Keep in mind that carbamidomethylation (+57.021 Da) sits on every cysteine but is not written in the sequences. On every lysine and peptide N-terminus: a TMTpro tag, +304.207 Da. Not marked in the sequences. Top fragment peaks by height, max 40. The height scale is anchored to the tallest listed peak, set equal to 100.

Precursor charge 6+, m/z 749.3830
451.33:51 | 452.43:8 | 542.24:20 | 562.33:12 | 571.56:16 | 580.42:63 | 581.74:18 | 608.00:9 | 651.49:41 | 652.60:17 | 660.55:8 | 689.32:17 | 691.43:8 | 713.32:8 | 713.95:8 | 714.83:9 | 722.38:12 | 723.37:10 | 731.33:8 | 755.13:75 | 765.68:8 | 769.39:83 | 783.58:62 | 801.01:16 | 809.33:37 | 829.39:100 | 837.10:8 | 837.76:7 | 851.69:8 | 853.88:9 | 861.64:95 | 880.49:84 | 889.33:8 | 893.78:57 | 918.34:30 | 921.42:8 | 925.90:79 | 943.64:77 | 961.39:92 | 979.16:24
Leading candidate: EHPWEVMPDLYFYRDPEEIEKEEQAAAEK (90%)
Modifications: only the fixed ones; Precursor error: -0.4 ppm; Intensity explained: 23%; From protein: Small ribosomal subunit protein uS2 (Rpsa, P14206); Observed mass: 4490.254 Da
Peak assignments:
y1: 451.33
y1 iso1: 452.43
y2: 580.42
y3: 651.49
y3 iso1: 652.60
b9++: 713.32
y4: 722.38
b17+++: 837.10
b11++: 851.69
b18+++: 880.49

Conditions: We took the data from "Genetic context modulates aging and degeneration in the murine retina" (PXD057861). organism=Mus musculus. Conditions of this sample: material: retina; mixed conditions: nine mouse strains at 4, 12 and 18 months, both sexes, plus pooled carrier channel. The peptides result from digestion with trypsin. These are CID spectra acquired on Orbitrap Eclipse. Expect fragment mass errors of up to 0.5 m/z.